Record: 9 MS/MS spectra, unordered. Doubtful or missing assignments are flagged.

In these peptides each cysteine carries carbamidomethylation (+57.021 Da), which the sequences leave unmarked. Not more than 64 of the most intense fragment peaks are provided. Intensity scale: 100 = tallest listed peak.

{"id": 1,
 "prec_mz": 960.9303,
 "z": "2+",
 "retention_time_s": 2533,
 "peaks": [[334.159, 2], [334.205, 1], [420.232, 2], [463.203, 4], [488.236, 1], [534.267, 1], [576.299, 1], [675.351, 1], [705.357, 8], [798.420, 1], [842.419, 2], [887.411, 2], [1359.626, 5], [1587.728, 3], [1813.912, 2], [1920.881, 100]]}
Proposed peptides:
1) FWEVICDEHGIDSTGR - 0.90
PTMs: only the fixed ones
Bond coverage: 8 of 15
What each peak is: {"334.159": "b2", "420.232": "y4", "463.203": "b3", "675.351": "b5", "705.357": "y7", "842.419": "y8", "887.411": "y15 2+", "1359.626": "y12", "1587.728": "y14", "1920.881": "precursor"}

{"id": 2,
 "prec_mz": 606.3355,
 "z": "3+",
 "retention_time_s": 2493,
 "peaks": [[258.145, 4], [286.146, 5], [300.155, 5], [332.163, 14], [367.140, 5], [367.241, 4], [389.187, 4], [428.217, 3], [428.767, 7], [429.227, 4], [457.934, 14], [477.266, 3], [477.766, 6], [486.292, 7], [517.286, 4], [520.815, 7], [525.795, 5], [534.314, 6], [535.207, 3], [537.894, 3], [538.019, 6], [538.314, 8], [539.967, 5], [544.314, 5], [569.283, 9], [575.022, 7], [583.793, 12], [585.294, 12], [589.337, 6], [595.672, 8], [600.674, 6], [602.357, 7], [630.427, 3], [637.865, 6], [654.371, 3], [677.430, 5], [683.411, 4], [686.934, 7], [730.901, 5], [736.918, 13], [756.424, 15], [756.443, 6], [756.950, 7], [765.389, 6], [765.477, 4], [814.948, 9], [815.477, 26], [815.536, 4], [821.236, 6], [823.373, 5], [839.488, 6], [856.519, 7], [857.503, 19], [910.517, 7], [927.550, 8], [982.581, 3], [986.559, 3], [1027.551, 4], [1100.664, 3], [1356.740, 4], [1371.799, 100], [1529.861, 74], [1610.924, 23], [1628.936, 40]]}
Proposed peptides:
1) STVGTPAYIAPEVLSRR - 0.99
PTMs: none
Bond coverage: 9 of 16
What each peak is: {"332.163": "internal-PAY", "428.217": "b5-H2O", "428.767": "y7 2+", "520.815": "y9 2+", "600.674": "precursor-NH3 3+", "602.357": "y10 2+", "637.865": "y11 2+", "736.918": "y13 2+", "756.424": "y14-H2O 2+", "814.948": "y15 2+", "839.488": "y7-NH3", "856.519": "y7", "910.517": "y8-NH3", "927.550": "y8", "1371.799": "y12", "1529.861": "y14", "1610.924": "y15-H2O", "1628.936": "y15"}

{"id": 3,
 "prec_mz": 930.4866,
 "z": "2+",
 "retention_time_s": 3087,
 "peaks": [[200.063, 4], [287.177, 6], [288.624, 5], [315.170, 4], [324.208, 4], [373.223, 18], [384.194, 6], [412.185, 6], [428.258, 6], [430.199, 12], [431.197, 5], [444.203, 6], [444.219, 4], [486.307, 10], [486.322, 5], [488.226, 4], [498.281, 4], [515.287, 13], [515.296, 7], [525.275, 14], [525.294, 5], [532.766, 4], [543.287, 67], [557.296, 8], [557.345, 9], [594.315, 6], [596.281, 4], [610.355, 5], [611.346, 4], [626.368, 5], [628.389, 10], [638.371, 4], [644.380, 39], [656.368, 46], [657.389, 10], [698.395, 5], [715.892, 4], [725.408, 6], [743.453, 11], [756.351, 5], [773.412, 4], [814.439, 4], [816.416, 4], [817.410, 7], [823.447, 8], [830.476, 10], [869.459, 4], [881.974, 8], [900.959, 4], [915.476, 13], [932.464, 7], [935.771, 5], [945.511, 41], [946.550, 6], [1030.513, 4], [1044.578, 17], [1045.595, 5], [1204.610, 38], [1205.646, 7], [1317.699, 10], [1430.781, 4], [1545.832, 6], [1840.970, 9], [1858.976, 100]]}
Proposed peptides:
1) SGAVDLICVDSVSALTPR - 0.99
PTMs: only the fixed ones
Bond coverage: 12 of 17
What each peak is: {"287.177": "a4", "315.170": "b4", "373.223": "y3", "412.185": "b5-H2O", "430.199": "b5", "486.307": "y4", "488.226": "internal-ICVD", "515.287": "a6", "525.275": "b6-H2O", "543.287": "b6", "557.345": "y5", "626.368": "y6-H2O", "644.380": "y6", "656.368": "b7", "715.892": "y13 2+", "743.453": "y7", "773.412": "y14 2+", "814.439": "y15-NH3 2+", "830.476": "y8", "915.476": "b9", "945.511": "y9", "1044.578": "y10", "1204.610": "y11", "1317.699": "y12", "1430.781": "y13"}

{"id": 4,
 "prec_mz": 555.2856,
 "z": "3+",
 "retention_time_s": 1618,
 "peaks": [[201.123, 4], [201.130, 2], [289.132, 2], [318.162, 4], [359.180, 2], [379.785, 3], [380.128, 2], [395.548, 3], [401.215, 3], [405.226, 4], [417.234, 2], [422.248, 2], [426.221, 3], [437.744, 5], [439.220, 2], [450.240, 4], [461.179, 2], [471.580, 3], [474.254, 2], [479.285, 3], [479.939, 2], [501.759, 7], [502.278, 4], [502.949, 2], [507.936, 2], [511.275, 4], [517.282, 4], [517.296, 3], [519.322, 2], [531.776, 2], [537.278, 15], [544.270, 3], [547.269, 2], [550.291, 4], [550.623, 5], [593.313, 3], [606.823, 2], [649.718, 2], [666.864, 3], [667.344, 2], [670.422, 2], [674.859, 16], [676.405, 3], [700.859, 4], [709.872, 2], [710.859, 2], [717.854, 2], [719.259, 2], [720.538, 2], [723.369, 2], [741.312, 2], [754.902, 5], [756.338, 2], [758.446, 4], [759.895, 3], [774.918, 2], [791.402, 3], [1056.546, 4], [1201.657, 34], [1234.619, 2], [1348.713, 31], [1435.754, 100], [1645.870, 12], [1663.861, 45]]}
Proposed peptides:
1) DLSFKAEDRAENIR - 0.90
PTMs: none
Bond coverage: 9 of 13
What each peak is: {"201.123": "a2", "450.240": "y11 3+", "501.759": "y8 2+", "531.776": "b9 2+", "537.278": "y9 2+", "674.859": "y11 2+", "709.872": "y12-NH3 2+", "758.446": "y6", "774.918": "y13 2+", "791.402": "b7", "1201.657": "y10", "1348.713": "y11", "1435.754": "y12", "1663.861": "precursor"}

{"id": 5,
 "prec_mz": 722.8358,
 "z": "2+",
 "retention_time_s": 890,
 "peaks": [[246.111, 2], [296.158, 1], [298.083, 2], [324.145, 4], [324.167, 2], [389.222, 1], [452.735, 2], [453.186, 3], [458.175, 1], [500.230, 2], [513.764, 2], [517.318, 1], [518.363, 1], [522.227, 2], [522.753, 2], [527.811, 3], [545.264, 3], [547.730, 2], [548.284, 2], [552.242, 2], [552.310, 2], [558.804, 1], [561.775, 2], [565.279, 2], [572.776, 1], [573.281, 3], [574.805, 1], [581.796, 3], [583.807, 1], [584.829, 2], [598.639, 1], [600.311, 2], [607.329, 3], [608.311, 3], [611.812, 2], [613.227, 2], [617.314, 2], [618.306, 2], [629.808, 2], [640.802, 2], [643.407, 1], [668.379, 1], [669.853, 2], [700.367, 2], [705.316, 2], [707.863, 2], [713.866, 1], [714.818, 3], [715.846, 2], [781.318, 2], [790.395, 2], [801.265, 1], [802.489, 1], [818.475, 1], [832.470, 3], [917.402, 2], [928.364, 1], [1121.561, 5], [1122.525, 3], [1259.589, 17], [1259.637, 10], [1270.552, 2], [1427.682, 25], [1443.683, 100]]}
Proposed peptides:
1) WHECSVEKVDR - 0.90
PTMs: only the fixed ones
Bond coverage: 6 of 10
What each peak is: {"324.145": "b2", "389.222": "y3", "453.186": "b3", "517.318": "y4", "613.227": "b4", "781.318": "b6-H2O", "928.364": "b7", "1270.552": "b10"}

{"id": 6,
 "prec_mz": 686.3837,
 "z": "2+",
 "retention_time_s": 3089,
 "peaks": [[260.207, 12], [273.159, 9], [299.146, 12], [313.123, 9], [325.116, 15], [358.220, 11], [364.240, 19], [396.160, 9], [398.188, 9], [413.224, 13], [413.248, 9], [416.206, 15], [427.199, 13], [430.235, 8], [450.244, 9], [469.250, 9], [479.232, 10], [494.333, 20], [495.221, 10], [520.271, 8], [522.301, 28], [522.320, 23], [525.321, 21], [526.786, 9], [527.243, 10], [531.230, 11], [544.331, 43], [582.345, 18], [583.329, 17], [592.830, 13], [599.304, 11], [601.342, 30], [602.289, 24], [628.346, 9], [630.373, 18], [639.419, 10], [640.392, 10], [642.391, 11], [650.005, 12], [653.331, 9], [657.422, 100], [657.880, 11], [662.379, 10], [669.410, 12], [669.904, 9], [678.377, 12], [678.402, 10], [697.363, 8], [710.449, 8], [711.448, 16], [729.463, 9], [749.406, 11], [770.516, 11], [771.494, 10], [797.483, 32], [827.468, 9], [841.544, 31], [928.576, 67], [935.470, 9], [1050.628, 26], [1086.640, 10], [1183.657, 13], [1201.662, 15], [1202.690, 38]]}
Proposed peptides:
1) GLDGTSALLHFKI - 0.99
PTMs: none
Bond coverage: 8 of 12
What each peak is: {"364.240": "internal-LLH", "544.331": "y4", "592.830": "y11-NH3 2+", "601.342": "y11 2+", "602.289": "b7", "640.392": "y5-NH3", "657.422": "y5", "657.880": "y12 2+", "697.363": "b8-H2O", "770.516": "y6", "841.544": "y7", "928.576": "y8", "1086.640": "y10", "1183.657": "y11-H2O", "1201.662": "y11"}

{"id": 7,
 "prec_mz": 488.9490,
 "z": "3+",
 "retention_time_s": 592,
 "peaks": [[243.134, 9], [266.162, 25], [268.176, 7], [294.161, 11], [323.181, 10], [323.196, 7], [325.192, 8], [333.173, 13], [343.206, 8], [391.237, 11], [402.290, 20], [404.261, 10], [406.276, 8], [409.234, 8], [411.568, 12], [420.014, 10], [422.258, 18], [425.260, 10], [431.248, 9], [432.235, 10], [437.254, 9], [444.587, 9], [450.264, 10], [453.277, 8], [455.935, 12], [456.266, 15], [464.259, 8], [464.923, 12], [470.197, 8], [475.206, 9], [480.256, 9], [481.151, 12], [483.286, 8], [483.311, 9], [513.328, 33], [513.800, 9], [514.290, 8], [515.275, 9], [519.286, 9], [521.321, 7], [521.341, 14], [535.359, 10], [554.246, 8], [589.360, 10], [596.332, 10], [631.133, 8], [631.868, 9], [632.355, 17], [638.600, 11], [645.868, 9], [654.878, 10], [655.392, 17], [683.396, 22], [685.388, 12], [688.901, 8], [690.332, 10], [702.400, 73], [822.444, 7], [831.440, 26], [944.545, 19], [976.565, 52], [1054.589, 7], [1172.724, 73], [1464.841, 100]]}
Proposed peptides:
1) VGHKVLEDGQKVR - 0.99
PTMs: none
Bond coverage: 10 of 12
What each peak is: {"266.162": "a3", "294.161": "b3", "391.237": "y10 3+", "402.290": "y3", "422.258": "b4", "464.259": "y8-NH3 2+", "483.286": "precursor-NH3 3+", "513.328": "y4-NH3", "521.321": "b5", "596.332": "b11 2+", "645.868": "b12 2+", "654.878": "y11 2+", "683.396": "y12 2+", "702.400": "y6", "831.440": "y7", "944.545": "y8", "1464.841": "precursor"}

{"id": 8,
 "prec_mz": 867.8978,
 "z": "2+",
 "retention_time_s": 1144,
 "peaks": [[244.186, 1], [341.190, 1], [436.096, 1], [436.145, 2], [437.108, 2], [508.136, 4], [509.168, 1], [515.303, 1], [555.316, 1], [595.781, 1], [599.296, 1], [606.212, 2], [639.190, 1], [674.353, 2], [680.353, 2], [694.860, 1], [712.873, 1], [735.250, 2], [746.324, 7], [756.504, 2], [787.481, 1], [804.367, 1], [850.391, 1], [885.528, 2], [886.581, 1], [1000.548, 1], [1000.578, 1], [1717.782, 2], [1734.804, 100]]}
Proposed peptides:
1) CCDAVEDIKERDPK - 0.90
PTMs: only the fixed ones
Bond coverage: 6 of 13
What each peak is: {"341.190": "y3-H2O", "436.096": "b3", "515.303": "y4", "606.212": "b5", "735.250": "b6", "746.324": "b12 2+", "885.528": "y7", "1000.548": "y8", "1734.804": "precursor"}

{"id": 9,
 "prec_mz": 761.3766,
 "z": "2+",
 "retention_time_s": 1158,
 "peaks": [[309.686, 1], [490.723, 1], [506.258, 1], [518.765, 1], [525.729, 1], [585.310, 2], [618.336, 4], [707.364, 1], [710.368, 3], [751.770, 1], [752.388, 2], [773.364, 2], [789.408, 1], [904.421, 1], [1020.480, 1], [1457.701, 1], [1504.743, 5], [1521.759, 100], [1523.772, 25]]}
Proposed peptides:
1) NGSQVVFGDERGTR - 0.60
What each peak is: {"518.765": "y9 2+", "585.310": "b6", "618.336": "y5", "773.364": "y7-NH3", "904.421": "b9"}

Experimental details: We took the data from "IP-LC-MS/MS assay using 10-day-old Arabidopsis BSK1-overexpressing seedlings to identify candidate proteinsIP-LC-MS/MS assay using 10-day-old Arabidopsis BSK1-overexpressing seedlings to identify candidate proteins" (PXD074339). Organism of origin: Arabidopsis thaliana. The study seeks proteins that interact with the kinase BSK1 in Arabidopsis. Experimental condition: material: seedlings; time: 10 days; extract: anti-GFP immunoprecipitation. Digestion: trypsin. Fragmentation was carried out by CID, with timsTOF Pro as the instrument.